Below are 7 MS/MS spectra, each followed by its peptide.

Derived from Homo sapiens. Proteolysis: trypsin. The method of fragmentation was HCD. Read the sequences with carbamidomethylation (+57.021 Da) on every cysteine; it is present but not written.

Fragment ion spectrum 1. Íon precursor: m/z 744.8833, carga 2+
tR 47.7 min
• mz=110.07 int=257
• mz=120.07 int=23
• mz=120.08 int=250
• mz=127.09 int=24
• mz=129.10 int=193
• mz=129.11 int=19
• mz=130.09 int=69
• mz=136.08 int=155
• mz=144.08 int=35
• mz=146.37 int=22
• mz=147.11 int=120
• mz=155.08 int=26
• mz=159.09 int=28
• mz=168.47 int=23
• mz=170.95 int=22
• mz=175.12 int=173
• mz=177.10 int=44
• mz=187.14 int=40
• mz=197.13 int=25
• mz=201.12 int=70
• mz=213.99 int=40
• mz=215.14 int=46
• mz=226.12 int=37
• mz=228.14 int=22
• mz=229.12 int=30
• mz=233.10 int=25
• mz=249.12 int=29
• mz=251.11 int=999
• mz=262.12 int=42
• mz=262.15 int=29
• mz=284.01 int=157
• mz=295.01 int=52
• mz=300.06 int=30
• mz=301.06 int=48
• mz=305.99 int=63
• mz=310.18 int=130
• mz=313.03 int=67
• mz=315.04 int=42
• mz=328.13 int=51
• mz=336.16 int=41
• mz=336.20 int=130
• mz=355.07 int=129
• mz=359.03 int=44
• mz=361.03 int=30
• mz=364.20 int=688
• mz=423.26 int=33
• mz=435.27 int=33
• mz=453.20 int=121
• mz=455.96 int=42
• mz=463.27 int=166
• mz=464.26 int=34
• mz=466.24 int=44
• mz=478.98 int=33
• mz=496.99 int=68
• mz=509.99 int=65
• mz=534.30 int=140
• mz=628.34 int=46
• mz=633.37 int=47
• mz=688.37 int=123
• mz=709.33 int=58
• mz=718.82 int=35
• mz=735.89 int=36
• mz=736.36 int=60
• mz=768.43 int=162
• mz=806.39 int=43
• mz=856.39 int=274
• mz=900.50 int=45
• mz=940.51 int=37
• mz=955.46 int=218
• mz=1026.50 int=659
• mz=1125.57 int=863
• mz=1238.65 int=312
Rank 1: [+42.0106]-AHLVAVFNEYQR
Confidence: 0.99
Modifications: acetylation on the N-terminus | Intensity explained: 68% | Order not shown by the fragments: N8-E9, Y10-Q11
Fragment annotation:
- immonium H, 110.07
- immonium F, 120.08
- immonium Y, 136.08
- y1, 175.12
- b2-H2O, 233.10
- b2, 251.11
- internal-FN, 262.12
- a3, 336.20
- b3, 364.20
- a4, 435.27
- b4, 463.27
- y3, 466.24
- b5, 534.30
- b6, 633.37
- y11^2, 688.37
- y5, 709.33
- prec-NH3^2, 736.36
- y6, 856.39
- y7, 955.46
- y8, 1026.50
- y9, 1125.57
- y10, 1238.65

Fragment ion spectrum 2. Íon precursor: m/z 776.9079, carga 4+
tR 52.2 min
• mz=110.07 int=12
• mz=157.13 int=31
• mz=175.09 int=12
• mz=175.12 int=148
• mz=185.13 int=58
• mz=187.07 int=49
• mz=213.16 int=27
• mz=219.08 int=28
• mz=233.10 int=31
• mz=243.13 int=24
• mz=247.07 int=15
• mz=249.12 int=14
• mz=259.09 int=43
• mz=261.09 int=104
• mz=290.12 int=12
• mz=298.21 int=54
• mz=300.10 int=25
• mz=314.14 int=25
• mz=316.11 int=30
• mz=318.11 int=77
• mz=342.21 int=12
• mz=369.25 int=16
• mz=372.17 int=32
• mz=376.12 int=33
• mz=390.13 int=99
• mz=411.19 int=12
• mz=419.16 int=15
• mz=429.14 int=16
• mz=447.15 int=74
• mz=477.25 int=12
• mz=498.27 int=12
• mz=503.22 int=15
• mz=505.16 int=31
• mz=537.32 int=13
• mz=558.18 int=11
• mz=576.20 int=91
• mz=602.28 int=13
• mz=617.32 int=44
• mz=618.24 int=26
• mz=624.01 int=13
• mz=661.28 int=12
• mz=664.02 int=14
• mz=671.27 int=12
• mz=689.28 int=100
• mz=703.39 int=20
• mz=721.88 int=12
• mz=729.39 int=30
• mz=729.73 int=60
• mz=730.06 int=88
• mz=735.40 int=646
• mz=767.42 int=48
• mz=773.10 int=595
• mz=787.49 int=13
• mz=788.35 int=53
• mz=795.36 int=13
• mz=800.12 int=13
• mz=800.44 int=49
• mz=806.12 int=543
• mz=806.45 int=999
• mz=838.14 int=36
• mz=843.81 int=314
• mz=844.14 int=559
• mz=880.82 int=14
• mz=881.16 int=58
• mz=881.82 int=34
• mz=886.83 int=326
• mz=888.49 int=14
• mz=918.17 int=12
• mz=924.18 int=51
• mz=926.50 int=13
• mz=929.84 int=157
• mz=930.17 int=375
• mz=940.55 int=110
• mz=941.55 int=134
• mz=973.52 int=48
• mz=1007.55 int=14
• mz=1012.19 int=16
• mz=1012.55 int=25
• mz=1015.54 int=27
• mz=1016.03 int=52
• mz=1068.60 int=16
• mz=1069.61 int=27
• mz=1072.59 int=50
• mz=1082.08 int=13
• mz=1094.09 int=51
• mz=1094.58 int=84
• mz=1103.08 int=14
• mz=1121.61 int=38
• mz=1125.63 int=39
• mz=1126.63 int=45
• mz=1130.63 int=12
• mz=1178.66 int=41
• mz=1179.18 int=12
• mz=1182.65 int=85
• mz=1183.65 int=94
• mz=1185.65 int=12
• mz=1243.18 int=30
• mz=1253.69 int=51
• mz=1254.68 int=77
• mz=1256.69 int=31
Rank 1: ADMEELVIPTHVRAQYVALLQRSHGDR
Confidence: 0.90
Modifications: none | Intensity explained: 76% | Order not shown by the fragments: A1-D2, P9-D26
Fragment annotation:
- immonium H, 110.07
- internal-AL-CO, 157.13
- y1, 175.12
- internal-AL, 185.13
- b2, 187.07
- internal-LV, 213.16
- internal-DM-CO, 219.08
- internal-ME-CO, 233.10
- internal-EL, 243.13
- internal-DM, 247.07
- internal-EE, 259.09
- internal-ME, 261.09
- a3, 290.12
- internal-ALL, 298.21
- b3-H2O, 300.10
- b3, 318.11
- internal-EEL, 372.17
- internal-DME, 376.12
- internal-MEE, 390.13
- a4, 419.16
- b4-H2O, 429.14
- b4, 447.15
- internal-MEEL, 503.22
- internal-DMEE, 505.16
- b5-H2O, 558.18
- b5, 576.20
- a6, 661.28
- b6-H2O, 671.27
- b6, 689.28
- y19^3, 735.40
- y20^3, 773.10
- b7, 788.35
- y21^3, 806.12
- y21^3 isotope, 806.45
- y22^3, 843.81
- y22^3 isotope, 844.14
- y23^3, 886.83
- y16-NH3^2, 926.50
- y24^3, 929.84
- y24^3 isotope, 930.17
- y25^3, 973.52
- y19-NH3^2, 1094.09
- y19-NH3^2 isotope, 1094.58
- y22-NH3^2, 1256.69

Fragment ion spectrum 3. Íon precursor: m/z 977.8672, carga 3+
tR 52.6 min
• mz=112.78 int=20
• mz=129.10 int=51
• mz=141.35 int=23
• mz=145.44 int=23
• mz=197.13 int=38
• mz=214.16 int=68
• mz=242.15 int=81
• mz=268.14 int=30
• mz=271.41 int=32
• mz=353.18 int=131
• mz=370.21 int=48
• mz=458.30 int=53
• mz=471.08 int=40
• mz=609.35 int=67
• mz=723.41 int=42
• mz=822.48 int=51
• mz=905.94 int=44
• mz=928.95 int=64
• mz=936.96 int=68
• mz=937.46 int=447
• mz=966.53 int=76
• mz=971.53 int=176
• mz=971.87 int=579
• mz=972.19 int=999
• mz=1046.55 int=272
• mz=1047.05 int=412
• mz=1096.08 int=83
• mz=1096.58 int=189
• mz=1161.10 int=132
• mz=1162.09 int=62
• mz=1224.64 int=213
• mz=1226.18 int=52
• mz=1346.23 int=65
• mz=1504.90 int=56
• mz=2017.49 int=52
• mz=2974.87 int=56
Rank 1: QLQLKEVPTLDRADMEELVIPTHVR via the M+1 peak
Confidence: 0.90
Modifications: none | Intensity explained: 49% | Order not shown by the fragments: Q1-L2, K5-E6, P8-I20, P21-R25
Fragment annotation:
- internal-VP, 197.13
- a2, 214.16
- b2, 242.15
- b3-NH3, 353.18
- b3, 370.21
- y5, 609.35
- b6-NH3, 723.41
- prec-H2O^3, 971.53
- prec-H2O^3 isotope, 971.87
- y18^2, 1046.55
- y18^2 isotope, 1047.05
- y19^2, 1096.08
- y19^2 isotope, 1096.58
- y21^2, 1224.64

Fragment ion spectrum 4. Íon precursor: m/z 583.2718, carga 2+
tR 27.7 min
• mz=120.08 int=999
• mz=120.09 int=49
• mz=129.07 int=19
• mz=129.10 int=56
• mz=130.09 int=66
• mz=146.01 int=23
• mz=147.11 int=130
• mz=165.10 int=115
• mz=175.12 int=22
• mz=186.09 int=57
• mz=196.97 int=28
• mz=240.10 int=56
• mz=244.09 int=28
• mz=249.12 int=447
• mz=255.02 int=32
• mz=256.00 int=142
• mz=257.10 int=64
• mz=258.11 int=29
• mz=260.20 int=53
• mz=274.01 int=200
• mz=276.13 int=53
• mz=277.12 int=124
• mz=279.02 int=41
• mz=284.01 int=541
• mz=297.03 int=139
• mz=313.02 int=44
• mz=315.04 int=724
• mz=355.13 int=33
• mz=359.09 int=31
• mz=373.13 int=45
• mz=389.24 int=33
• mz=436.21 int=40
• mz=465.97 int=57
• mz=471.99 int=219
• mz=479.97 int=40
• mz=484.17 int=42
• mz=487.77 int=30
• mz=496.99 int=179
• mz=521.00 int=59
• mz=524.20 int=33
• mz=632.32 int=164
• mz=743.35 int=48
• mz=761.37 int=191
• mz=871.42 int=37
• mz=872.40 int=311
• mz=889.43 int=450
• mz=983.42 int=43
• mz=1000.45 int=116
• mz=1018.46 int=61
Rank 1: FQ[+0.9840]QENEELK
Confidence: 0.99
Modifications: deamidation on Q2 | Intensity explained: 53% | Order not shown by the fragments: N5-E6
Fragment annotation:
- immonium F, 120.08
- y1-H2O, 129.10
- y1-NH3, 130.09
- y1, 147.11
- internal-EN, 244.09
- a2, 249.12
- internal-Q[+0.9840]Q, 258.11
- y2, 260.20
- b2, 277.12
- internal-ENE-H2O, 355.13
- internal-ENE, 373.13
- y3, 389.24
- y7-H2O^2, 436.21
- y5, 632.32
- y6-H2O, 743.35
- y6, 761.37
- y7-H2O, 871.42
- y7-NH3, 872.40
- y7, 889.43
- y8-H2O, 1000.45
- y8, 1018.46

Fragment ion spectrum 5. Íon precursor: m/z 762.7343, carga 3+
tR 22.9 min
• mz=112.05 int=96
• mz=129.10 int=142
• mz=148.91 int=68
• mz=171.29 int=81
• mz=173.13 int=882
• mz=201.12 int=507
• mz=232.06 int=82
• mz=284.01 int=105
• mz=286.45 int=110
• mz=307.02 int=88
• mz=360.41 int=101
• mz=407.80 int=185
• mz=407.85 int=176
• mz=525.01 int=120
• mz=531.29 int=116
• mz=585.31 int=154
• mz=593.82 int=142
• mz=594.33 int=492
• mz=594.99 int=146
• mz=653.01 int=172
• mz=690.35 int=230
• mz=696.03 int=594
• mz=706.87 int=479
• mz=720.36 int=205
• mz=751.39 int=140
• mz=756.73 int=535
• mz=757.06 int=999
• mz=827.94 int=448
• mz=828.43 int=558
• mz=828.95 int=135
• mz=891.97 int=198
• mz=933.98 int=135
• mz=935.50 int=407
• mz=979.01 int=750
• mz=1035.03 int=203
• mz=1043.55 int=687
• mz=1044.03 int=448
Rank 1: SLESSKEIPEQRENKQQQK
Confidence: 0.90
Modifications: none | Intensity explained: 73% | Order not shown by the fragments: S1-L2, E7-I8, P9-E10, Q11-K15, Q16-K19
Fragment annotation:
- y1-H2O, 129.10
- a2, 173.13
- b2, 201.12
- y4, 531.29
- y9-NH3^2, 585.31
- y9^2, 593.82
- y16^3, 653.01
- y17^3, 696.03
- y11^2, 706.87
- prec-H2O^3, 756.73
- prec-NH3^3, 757.06
- y13^2, 827.94
- y13^2 isotope, 828.43
- y14^2, 891.97
- b16-NH3^2, 933.98
- y15^2, 935.50
- y16^2, 979.01
- y17-NH3^2, 1035.03
- y17^2, 1043.55

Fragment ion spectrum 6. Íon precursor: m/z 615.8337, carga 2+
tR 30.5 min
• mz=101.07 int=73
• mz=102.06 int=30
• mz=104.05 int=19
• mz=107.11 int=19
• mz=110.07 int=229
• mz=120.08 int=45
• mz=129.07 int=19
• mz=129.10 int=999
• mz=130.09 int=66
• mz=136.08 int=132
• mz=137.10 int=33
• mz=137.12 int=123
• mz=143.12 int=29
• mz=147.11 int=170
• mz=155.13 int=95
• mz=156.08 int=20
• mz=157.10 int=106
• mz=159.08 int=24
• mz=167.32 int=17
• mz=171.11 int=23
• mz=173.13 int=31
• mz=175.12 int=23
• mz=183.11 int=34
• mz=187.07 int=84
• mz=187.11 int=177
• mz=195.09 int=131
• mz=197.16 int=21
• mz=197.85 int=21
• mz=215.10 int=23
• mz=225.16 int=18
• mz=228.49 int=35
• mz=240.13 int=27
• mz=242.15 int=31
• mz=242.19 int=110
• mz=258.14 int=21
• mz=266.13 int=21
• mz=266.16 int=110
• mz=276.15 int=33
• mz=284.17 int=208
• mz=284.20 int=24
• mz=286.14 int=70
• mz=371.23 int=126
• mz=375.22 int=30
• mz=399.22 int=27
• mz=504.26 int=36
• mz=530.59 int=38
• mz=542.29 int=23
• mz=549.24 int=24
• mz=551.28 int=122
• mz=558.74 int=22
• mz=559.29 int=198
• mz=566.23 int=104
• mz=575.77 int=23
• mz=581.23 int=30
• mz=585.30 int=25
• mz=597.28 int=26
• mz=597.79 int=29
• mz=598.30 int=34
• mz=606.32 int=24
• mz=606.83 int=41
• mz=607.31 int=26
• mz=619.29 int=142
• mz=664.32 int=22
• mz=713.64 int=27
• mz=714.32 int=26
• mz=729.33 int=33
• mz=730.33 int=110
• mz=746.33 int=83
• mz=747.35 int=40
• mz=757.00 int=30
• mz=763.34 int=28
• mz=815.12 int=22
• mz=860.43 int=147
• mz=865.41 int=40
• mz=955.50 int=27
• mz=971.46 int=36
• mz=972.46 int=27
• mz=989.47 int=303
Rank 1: LKELQN[+0.9840]EVEK
Confidence: 0.95
Modifications: deamidation on N6 | Intensity explained: 50% | Order not shown by the fragments: none
Fragment annotation:
- immonium Q, 101.07
- immonium E, 102.06
- y1-H2O, 129.10
- y1-NH3, 130.09
- y1, 147.11
- b2-NH3, 225.16
- b2, 242.19
- y2-H2O, 258.14
- y2, 276.15
- b3, 371.23
- y3, 375.22
- y4, 504.26
- y9^2, 559.29
- prec-H2O^2, 606.83
- prec-NH3^2, 607.31
- y5, 619.29
- y6-NH3, 730.33
- y6, 747.35
- y7, 860.43
- b8, 955.50
- y8-H2O, 971.46
- y8-NH3, 972.46
- y8, 989.47

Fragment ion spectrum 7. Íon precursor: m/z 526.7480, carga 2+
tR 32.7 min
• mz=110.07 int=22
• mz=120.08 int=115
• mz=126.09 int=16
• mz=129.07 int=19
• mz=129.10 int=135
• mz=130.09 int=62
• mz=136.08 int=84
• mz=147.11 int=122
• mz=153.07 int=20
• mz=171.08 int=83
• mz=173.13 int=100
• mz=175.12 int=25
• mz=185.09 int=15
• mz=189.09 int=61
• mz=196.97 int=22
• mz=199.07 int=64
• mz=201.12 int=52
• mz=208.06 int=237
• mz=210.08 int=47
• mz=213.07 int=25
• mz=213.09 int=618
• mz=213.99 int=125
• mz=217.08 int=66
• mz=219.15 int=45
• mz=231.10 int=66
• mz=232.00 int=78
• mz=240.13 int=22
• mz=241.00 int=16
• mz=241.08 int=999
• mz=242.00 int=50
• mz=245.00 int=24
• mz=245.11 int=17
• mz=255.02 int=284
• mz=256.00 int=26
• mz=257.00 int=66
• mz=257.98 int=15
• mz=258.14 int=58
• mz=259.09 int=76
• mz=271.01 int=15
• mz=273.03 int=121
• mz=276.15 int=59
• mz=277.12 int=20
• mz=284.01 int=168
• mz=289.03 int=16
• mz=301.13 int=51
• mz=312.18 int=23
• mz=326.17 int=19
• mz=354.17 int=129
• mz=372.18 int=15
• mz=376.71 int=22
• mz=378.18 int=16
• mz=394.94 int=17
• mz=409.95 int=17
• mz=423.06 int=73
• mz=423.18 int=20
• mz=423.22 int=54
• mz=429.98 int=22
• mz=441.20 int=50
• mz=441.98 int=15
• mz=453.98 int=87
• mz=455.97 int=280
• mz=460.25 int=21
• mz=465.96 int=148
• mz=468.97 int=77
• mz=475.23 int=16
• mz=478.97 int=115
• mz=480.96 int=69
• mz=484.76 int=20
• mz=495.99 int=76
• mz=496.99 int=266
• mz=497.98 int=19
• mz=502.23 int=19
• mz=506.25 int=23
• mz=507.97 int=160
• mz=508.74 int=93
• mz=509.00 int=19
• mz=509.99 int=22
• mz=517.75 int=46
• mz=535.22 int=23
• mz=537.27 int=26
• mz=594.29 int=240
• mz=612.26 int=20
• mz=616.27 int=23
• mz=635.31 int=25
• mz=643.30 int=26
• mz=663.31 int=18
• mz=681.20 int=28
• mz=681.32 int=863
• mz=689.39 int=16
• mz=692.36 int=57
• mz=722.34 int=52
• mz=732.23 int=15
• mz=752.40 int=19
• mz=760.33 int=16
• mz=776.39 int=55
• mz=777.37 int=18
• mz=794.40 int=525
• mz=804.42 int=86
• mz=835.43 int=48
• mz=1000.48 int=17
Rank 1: [+42.0106]-SELSGNFEK
Confidence: 0.99
Modifications: acetylation on the N-terminus | Intensity explained: 45% | Order not shown by the fragments: S1-E2
Fragment annotation:
- immonium F, 120.08
- y1-H2O, 129.10
- y1-NH3, 130.09
- y1, 147.11
- internal-LS-CO, 173.13
- internal-LS, 201.12
- a2, 231.10
- b2-H2O, 241.08
- y2-H2O, 258.14
- b2, 259.09
- y2, 276.15
- internal-FE, 277.12
- b3-H2O, 354.17
- b3, 372.18
- y3, 423.22
- b4-H2O, 441.20
- prec-H2O^2, 517.75
- y4, 537.27
- y5, 594.29
- b6-H2O, 612.26
- y6-H2O, 663.31
- y6, 681.32
- y7-H2O, 776.39
- y7-NH3, 777.37
- y7, 794.40